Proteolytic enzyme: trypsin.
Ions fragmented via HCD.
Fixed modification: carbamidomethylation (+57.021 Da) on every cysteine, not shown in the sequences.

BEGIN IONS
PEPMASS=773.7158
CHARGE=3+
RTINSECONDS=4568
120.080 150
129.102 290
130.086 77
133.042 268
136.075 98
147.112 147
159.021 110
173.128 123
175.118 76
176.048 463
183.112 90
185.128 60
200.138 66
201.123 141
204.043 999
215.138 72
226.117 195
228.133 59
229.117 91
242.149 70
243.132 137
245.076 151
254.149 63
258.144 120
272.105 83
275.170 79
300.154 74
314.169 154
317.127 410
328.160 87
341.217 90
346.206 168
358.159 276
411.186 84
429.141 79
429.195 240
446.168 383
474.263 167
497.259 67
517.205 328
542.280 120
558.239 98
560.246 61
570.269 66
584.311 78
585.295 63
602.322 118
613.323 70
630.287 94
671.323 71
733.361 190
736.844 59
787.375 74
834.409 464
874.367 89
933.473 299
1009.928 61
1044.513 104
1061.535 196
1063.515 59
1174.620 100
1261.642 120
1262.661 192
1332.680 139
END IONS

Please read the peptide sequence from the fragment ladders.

The neutral mass of the precursor (m/z 773.7158, 3+) is 2318.126 Da.

y ladder, starting at 19.018 for water plus a proton, read from the C-terminus:
y1 147.112: +128.094 = K
y2 275.170: +128.058 = Q
y3 346.206: +71.036 = A
y4 474.263: +128.057 = Q
y5 602.322: +128.059 = Q
y6 733.361: +131.039 = M
y7 834.409: +101.048 = T
y8 933.473: +99.064 = V
y9 1061.535: +128.062 = Q
y10 1174.620: +113.085 = L/I
y11 1261.642: +87.022 = S
y12 1332.680: +71.038 = A
From the last y ion to the whole peptide (MH+): 986.45 = an open gap

b ions in order from the N-terminus, measured from a proton (1.007):
b1 204.043: +203.036 = C(+57.02) with the terminal +43.01
b2 317.127: +113.084 = L/I
b3 446.168: +129.041 = E
b4 517.205: +71.037 = A
b5 630.287: +113.082 = L/I

Between the cleavages of b 630.287 and y 1332.680, by the precursor mass: 357.17 = an open gap

Combined: (carb)-CLEAL[357.17 Da]ASLQVTMQQAQK. These steps give only the mass of each gap. L is written for L/I.

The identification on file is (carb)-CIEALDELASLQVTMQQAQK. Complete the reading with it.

The gap of 357.17 is DEL, calculated 357.154.
Total: 2318.125 Da calculated, 2318.126 Da from the precursor.

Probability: 99%
Identified fragments: 147.112 [y1]; 275.170 [y2]; 346.206 [y3]; 474.263 [y4]; 602.322 [y5]; 733.361 [y6]; 834.409 [y7]; 933.473 [y8]; 1061.535 [y9]; 1174.620 [y10]; 1261.642 [y11]; 1332.680 [y12]; 204.043 [b1]; 317.127 [b2]; 446.168 [b3]; 517.205 [b4]; 630.287 [b5]; 129.102 [y1-H2O]; 130.086 [y1-NH3]; 258.144 [y2-NH3]; 585.295 [y5-NH3]; 1044.513 [y9-NH3]; 176.048 [a1]; 173.128 [internal SL-CO]; 183.112 [internal SL-H2O]; 185.128 [internal AL]; 200.138 [internal QV-CO]; 201.123 [internal SL]; 215.138 [internal IE-CO]; 228.133 [internal QV]; 229.117 [internal LD]; 242.149 [internal LQ]; 243.132 [internal IE]; 245.076 [internal DE]; 300.154 [internal ALD]; 314.169 [internal IEA]; 328.160 [internal QQA]; 341.217 [internal LQV]; 358.159 [internal LDE]; 429.195 [internal EALD]; 133.042 [immonium C(cam)]